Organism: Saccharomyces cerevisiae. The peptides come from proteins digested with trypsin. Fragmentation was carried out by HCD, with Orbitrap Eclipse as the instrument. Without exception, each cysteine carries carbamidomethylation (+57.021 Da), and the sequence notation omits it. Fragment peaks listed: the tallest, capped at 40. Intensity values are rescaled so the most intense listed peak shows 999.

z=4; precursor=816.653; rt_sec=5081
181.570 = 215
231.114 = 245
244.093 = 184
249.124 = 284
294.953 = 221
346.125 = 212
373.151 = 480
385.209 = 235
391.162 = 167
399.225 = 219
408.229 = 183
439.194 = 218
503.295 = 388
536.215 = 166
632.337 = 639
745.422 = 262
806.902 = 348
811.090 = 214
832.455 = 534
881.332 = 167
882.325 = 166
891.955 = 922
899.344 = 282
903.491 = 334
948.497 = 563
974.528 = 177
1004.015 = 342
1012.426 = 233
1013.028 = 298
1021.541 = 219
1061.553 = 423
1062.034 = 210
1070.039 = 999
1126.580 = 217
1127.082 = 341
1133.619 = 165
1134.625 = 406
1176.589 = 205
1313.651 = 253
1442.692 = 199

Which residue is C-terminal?
Arginine [R].

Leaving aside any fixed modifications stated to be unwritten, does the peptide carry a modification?
Yes, list acetylation on K13 and acetylation on K14.

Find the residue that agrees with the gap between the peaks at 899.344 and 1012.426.
The two peaks differ by 113.082; this matches leucine or isoleucine (L/I), residue mass 113.084.

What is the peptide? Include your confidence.
EFNYSEELIDQLK[+42.0106]K[+42.0106]EHDSAASLEQSLR (probable)

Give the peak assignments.
1070.039: y18²⁺, 891.955: y15²⁺, 632.337: y5, 948.497: y16²⁺, 832.455: y7, 373.151: b3-H2O, 1061.553: y10, 503.295: y4, 806.902: y14²⁺, 1004.015: y17-NH3²⁺, 1127.082: y19²⁺ isotope, 903.491: y8, 249.124: a2, 899.344: b7, 745.422: y6, 1313.651: y12, 1012.426: b8, 1126.580: y19²⁺, 346.125: internal-SEE, 1176.589: y11, 1442.692: y13, 244.093: internal-DQ, 974.528: y9, 881.332: b7-H2O, 391.162: b3, 536.215: b4-H2O, 882.325: b7-NH3

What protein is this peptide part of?
V-type proton ATPase subunit C (VMA5, P31412), residues 259 to 285.

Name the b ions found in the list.
b3, b7 and b8.

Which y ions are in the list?
y4, y5, y6, y7, y8, y9, y10, y11, y12, y13, y14, y15, y16, y18 and y19.

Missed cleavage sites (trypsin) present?
There are none.